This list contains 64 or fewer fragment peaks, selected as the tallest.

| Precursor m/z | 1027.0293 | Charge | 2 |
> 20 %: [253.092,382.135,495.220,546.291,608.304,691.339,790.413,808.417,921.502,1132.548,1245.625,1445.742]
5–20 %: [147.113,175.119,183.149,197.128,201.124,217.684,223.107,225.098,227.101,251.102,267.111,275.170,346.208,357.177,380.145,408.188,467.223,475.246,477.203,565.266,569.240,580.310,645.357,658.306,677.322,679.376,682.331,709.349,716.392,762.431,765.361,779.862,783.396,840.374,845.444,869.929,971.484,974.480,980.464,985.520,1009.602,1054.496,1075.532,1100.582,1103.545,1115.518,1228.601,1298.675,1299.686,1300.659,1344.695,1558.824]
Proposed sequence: DHELITVIGTEEAVAEAQK [0.99]
Formula: C88H145N23O33; Theoretical neutral mass: 2052.0375 Da; Precursor error: +3.2 ppm; Intensity explained: 74%; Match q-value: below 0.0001; Measured neutral mass: 2052.044 Da
Fragment annotation:
147.113,y1
275.170,y2
346.208,y3
475.246,y4
546.291,y5
645.357,y6
716.392,y7
845.444,y8
974.480,y9
1075.532,y10
1132.548,y11
1245.625,y12
1344.695,y13
1445.742,y14
1558.824,y15
253.092,b2
382.135,b3
495.220,b4
608.304,b5
709.349,b6
808.417,b7
921.502,b8
1115.518,y11-NH3
1228.601,y12-NH3
477.203,b4-H2O
691.339,b6-H2O
790.413,b7-H2O
225.098,a2
467.223,a4
580.310,a5
201.124,int TV

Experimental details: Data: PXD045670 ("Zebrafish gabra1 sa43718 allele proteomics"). The sample was prepared from Danio rerio. Sample details: material: whole brain homogenate. Digestion protease: trypsin. MS/MS acquired on Q Exactive.